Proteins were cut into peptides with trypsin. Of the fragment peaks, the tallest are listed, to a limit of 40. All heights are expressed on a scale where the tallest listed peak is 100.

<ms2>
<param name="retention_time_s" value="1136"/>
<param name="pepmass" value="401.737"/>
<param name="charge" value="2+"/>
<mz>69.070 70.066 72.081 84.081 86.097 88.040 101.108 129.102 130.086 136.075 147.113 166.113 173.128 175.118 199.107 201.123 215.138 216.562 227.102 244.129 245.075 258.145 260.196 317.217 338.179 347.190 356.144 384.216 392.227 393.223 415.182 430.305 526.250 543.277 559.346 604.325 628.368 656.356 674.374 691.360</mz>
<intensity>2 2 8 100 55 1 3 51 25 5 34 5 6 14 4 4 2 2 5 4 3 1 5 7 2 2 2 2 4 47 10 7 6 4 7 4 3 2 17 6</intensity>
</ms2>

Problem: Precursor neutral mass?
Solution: 801.459 Da = 2 × (m/z − 1.00728).

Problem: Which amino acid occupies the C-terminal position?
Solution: Residue: lysine (K).

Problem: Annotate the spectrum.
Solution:
147.113,y(1) +K
260.196,y(2) +I
317.217,y(3) +G
430.305,y(4) +L
559.346,y(5) +E
674.374,y(6) +D
244.129,b(2) +KD
543.277,b(5) +ELG
656.356,b(6) +I
129.102,y(1)-H2O
130.086,y(1)-NH3
227.102,b(2)-NH3
356.144,b(3)-NH3
526.250,b(5)-NH3
101.108,a(1)
628.368,a(6)
393.223,precursor-NH3++
245.075,int. DE
415.182,int. DELG
84.081,imm(K-NH3)
86.097,imm(L/I)
88.040,imm(D)

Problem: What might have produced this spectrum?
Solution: KDELGIK 99%

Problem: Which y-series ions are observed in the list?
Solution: y1, y2, y3, y4, y5 and y6.

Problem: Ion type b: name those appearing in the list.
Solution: b2, b5 and b6.